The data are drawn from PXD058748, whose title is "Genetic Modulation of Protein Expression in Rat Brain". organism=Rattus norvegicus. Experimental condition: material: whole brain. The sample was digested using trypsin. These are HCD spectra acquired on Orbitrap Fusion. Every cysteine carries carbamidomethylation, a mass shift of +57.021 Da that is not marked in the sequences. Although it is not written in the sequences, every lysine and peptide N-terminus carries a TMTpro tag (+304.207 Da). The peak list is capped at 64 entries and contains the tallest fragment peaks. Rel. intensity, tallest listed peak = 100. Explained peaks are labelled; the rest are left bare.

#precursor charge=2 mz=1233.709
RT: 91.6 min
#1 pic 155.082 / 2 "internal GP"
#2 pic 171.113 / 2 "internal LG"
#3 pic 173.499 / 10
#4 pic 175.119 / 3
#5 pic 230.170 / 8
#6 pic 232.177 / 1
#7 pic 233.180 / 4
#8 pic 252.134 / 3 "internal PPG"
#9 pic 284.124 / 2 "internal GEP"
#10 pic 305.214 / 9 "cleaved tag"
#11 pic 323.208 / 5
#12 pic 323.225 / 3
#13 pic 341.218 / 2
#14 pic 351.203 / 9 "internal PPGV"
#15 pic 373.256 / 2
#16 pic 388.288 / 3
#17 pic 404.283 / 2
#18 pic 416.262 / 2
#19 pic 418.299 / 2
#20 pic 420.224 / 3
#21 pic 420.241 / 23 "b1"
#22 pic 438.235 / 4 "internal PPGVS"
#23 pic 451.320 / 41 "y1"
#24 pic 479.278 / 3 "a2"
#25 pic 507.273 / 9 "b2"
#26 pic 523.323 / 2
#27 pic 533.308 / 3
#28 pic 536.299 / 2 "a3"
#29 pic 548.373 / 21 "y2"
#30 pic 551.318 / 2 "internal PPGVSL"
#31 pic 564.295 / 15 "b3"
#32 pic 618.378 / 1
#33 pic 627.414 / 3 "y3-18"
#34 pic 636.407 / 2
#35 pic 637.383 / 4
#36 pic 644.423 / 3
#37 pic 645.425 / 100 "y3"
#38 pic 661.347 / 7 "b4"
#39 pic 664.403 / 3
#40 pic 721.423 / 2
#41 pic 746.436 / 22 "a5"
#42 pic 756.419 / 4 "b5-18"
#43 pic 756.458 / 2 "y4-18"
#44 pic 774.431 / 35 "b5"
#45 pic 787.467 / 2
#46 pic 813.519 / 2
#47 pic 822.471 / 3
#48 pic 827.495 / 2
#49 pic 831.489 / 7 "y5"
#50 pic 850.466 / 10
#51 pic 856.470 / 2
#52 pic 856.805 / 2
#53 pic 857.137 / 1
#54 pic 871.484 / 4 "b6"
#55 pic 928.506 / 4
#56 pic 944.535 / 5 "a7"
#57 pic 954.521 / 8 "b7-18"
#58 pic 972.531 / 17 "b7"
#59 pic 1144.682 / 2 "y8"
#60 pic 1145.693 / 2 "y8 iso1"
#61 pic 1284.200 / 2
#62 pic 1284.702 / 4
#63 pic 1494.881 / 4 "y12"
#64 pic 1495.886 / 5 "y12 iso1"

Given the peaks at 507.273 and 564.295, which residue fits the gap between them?
Gap of 57.022 observed, consistent with residue mass 57.021 for glycine (G).

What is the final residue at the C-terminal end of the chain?
K, that is, lysine.

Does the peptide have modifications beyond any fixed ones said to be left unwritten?
None to report.

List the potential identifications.
DSGPLPTPPGVSLLGEPPK
P(correct): 99%
Other possibilities: none

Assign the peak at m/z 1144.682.
Ion y8 is the peak at m/z 1144.682: the last 8 residues (SLLGEPPK), charge 1+.